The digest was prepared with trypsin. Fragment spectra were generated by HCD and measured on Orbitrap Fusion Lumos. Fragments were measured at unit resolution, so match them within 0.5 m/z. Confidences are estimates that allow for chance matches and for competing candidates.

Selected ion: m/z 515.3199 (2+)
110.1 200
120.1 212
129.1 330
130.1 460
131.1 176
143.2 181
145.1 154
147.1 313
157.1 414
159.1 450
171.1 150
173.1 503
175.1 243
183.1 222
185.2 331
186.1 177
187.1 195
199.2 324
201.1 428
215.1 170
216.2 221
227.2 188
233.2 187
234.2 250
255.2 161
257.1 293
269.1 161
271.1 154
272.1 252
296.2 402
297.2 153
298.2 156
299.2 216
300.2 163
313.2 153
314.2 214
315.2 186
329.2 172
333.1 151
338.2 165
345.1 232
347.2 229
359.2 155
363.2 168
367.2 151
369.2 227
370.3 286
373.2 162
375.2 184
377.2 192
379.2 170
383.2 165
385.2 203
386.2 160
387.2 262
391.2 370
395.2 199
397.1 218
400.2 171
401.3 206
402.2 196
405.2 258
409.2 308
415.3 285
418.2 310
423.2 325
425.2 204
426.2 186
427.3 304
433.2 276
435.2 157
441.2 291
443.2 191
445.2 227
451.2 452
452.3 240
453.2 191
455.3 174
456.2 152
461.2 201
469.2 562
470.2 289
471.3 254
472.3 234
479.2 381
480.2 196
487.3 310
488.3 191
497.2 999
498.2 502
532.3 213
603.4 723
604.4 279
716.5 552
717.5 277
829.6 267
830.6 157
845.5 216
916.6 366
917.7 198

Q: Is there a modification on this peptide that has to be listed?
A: Negative.

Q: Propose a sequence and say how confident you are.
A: LSLLANALSK
Estimated probability: 99%
Not ruled out: none found

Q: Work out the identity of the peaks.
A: 129.1 y1-H2O, 147.1 y1, 173.1 a2, 183.1 b2-H2O, 201.1 b2, 216.2 y2-H2O, 234.2 y2, 296.2 b3-H2O, 314.2 b3, 329.2 y3-H2O, 347.2 y3, 400.2 y4-H2O, 401.3 y4-NH3, 409.2 b4-H2O, 418.2 y4, 427.3 b4, 532.3 y5, 603.4 y6, 604.4 y6+i, 716.5 y7, 717.5 y7+i, 829.6 y8, 830.6 y8+i, 916.6 y9, 917.7 y9+i

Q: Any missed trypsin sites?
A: The peptide contains none.

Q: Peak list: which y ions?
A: y1, y2, y3, y4, y5, y6, y7, y8 and y9.